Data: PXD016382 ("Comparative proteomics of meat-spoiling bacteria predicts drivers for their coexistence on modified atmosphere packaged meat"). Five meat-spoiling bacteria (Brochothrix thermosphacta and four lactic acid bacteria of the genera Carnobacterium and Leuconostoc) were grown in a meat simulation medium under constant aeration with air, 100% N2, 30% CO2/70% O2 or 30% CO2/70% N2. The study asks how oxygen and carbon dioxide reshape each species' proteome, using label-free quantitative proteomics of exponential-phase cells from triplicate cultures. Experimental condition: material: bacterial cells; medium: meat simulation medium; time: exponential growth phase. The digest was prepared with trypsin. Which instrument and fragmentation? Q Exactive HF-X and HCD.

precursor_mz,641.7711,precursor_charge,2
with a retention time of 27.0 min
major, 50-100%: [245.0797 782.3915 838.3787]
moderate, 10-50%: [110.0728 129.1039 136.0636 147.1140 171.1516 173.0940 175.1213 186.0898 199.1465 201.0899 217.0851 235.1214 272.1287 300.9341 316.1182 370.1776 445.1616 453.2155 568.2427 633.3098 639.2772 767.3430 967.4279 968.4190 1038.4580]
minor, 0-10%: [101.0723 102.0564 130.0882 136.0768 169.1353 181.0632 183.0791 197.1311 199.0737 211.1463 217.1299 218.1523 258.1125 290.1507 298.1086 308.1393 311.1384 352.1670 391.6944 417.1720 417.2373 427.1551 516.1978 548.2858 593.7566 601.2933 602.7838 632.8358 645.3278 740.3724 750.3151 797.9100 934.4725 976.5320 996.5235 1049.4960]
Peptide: DEAEAQADYDR
ID confidence: high
Could also be: none found
Modified residues: none | Chemical formula: C51H75N15O24 | Share of listed intensity explained: 61% | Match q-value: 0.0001 | Precursor neutral mass: 1281.528 Da
Annotated peaks: y(1) at 175.1213, y(2) at 290.1507, y(3) at 453.2155, y(4) at 568.2427, y(5) at 639.2772, y(6) at 767.3430, y(7) at 838.3787, y(8) at 967.4279, y(9) at 1038.4580, b(2) at 245.0797, b(3) at 316.1182, b(4) at 445.1616, b(5) at 516.1978, y(5)-H2O^2 at 311.1384, y(6)-NH3 at 750.3151, b(3)-H2O at 298.1086, b(4)-H2O at 427.1551, a(2) at 217.0851, int(EA-CO) at 173.0940, int(EA-H2O) at 183.0791, int(EA) at 201.0899, int(AEA) at 272.1287, imm(Q) at 101.0723, imm(E) at 102.0564, imm(Y) at 136.0768